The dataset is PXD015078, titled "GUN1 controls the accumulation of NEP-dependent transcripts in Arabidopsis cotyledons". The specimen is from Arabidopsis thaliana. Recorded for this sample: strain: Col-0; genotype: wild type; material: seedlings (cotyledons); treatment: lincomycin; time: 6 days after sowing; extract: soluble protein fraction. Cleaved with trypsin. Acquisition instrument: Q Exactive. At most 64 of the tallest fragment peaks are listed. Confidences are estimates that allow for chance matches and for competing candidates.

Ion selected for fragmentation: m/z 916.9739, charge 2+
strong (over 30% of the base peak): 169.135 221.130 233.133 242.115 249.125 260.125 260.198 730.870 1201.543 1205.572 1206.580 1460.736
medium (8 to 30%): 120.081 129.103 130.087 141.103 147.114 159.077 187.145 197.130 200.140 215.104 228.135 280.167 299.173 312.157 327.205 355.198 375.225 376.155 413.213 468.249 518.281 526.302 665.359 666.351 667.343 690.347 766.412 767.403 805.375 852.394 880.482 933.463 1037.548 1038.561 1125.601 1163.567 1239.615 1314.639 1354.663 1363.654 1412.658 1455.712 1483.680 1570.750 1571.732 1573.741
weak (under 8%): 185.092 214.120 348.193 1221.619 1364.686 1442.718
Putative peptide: SATLPSITEKDWEDIK
Confidence: almost certain, 99%
Also possible: none in contention
PTMs: none
Intensity explained: 38%
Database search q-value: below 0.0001
Measured neutral mass: 1831.933 Da
Order not shown by the fragments: S1-A2, P5-I7, T8-E9, W12-E13
Peak identities: 129.10 [y1-H2O] | 130.09 [y1-NH3] | 147.11 [y1] | 159.08 [b2] | 242.12 [b3-H2O] | 260.13 [b3] | 260.20 [y2] | 355.20 [b4-H2O] | 375.23 [y3] | 690.35 [y5] | 730.87 [y12²⁺] | 805.38 [y6] | 933.46 [y7] | 1163.57 [y9] | 1442.72 [y12-H2O] | 1460.74 [y12] | 1573.74 [b14]